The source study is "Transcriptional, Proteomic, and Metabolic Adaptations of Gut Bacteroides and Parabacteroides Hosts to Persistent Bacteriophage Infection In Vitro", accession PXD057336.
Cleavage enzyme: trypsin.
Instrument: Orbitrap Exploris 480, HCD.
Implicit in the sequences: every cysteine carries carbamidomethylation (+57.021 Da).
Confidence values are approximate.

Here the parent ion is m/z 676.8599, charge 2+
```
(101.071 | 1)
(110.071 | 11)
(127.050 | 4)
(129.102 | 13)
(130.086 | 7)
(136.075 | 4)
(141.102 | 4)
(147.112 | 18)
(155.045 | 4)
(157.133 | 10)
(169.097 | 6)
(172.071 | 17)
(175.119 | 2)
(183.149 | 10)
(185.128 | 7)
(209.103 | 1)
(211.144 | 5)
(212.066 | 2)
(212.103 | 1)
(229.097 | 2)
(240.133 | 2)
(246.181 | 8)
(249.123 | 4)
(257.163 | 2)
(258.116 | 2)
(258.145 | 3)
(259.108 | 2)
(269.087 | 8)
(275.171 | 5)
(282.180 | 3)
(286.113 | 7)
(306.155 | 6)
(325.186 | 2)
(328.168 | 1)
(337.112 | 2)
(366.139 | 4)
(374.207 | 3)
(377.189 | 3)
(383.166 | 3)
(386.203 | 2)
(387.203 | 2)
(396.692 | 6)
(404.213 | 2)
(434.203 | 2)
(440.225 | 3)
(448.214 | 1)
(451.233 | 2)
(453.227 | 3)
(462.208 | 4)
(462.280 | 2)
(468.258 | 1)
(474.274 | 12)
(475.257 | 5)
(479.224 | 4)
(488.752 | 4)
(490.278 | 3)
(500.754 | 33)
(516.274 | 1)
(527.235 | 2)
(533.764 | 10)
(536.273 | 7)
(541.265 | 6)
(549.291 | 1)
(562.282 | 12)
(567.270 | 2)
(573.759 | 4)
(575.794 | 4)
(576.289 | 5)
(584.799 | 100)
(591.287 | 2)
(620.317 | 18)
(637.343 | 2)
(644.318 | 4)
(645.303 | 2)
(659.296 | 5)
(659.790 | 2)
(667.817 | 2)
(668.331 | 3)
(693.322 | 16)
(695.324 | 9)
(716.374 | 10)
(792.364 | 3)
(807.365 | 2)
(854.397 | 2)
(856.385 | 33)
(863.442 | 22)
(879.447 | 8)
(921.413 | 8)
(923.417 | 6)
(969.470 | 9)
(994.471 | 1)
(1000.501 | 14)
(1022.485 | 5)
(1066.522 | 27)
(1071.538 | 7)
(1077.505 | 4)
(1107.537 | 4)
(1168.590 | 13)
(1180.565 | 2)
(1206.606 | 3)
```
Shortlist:
- LAPAHFNQPMVK: 99%
Modifications: none | Formula: C62H97N17O15S | Precursor error: -1.4 ppm | Explained intensity: 56% | Stretches of unproven order: N7-Q8
What each peak is: 101.071 (immonium Q), 110.071 (immonium H), 129.102 (y1-H2O), 130.086 (y1-NH3), 141.102 (internal AP-CO), 147.112 (y1), 157.133 (a2), 169.097 (internal AP), 185.128 (b2), 209.103 (internal AH), 240.133 (internal APA), 246.181 (y2), 282.180 (b3), 306.155 (internal PAH), 328.168 (internal PMV), 377.189 (internal APAH), 440.225 (b8 2+), 453.227 (internal PAHF), 462.280 (a5), 474.274 (y4), 488.752 (b9 2+), 490.278 (b5), 500.754 (y8 2+), 527.235 (internal HFNQ), 536.273 (y9 2+), 567.270 (internal PAHFN), 576.289 (y10-NH3 2+), 584.799 (y10 2+), 620.317 (y11 2+), 637.343 (b6), 695.324 (internal PAHFNQ), 716.374 (y6), 863.442 (y7), 879.447 (b8), 1000.501 (y8), 1071.538 (y9), 1107.537 (b10), 1168.590 (y10), 1206.606 (b11)
Likely interfering peptide: GNNPIYMSAEQK (2+, m/z 676.32): 172.071 (b2), 275.171 (y2), 286.113 (b3), 383.166 (b4), 404.213 (y3), 562.282 (y5), 693.322 (y6), 856.385 (y7), 969.470 (y8), 1066.522 (y9), 1180.565 (y10)